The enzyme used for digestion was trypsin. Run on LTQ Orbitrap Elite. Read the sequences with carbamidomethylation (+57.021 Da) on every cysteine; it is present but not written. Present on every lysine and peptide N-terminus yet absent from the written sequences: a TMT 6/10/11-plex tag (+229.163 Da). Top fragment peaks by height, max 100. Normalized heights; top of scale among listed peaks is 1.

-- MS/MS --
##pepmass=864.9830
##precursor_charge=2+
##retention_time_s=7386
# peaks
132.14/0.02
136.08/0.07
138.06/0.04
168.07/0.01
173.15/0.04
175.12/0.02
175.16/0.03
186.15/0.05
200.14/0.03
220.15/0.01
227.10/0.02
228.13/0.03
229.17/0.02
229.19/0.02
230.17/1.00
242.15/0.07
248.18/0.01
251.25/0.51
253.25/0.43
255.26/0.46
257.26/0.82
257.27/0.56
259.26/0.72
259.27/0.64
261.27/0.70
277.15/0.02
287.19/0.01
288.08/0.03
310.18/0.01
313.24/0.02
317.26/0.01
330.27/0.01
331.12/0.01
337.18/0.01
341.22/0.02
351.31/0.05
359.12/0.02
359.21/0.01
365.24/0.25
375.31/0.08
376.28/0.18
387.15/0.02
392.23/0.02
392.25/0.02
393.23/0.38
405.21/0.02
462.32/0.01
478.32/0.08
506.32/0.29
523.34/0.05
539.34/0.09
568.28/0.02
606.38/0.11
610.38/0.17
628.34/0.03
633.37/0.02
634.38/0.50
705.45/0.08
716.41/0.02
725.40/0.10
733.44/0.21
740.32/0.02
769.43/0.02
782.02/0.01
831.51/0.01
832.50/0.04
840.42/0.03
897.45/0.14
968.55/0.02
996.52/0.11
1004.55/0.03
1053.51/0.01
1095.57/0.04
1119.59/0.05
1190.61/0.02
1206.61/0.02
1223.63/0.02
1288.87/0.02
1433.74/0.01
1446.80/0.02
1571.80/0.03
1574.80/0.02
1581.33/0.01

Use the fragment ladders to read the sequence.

Charge 2+ and m/z 864.9830 put the neutral mass of the precursor at 1727.951 Da.

Take water plus a proton (19.018) as the start and read the y series from the C-terminus:
y1 376.28: +357.26 = K(+229.16)
y2 539.34: +163.06 = Y
y3 610.38: +71.04 = A
y4 725.40: +115.02 = D
y5 840.42: +115.02 = D
y6 897.45: +57.03 = G
y7 996.52: +99.07 = V
Difference between MH+ and the last y ion: 732.44 = an unresolved gap

b series, N-terminal end first, starting from the mass of a proton (1.007):
b1 393.23: +392.22 = Y with the terminal +229.16
b2 506.32: +113.09 = L/I
b3 634.38: +128.06 = Q
b4 733.44: +99.06 = V
b5 832.50: +99.06 = V
b7 1004.55: +172.05 = a gap consistent with D + G
b8 1119.59: +115.04 = D
From the last b ion to the whole peptide (MH+ - H2O): 591.36 = an unresolved gap

The spectrum matches YLQVVGDDAYK, whose calculated mass is 1727.950 Da. The ladders do not distinguish L from I.

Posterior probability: 99%
Identified fragments: 376.28 [y1], 539.34 [y2], 610.38 [y3], 725.40 [y4], 840.42 [y5], 897.45 [y6], 996.52 [y7], 393.23 [b1], 506.32 [b2], 634.38 [b3], 733.44 [b4], 832.50 [b5], 1004.55 [b7], 1119.59 [b8], 1206.61 [y9-NH3], 716.41 [b4-NH3], 365.24 [a1], 478.32 [a2], 606.38 [a3], 705.45 [a4], 288.08 [internal-GDD], 341.22 [internal-LQV], 359.12 [internal-GDDA], 387.15 [internal-VGDD], 136.08 [imm. Y], 230.17 [tag ion]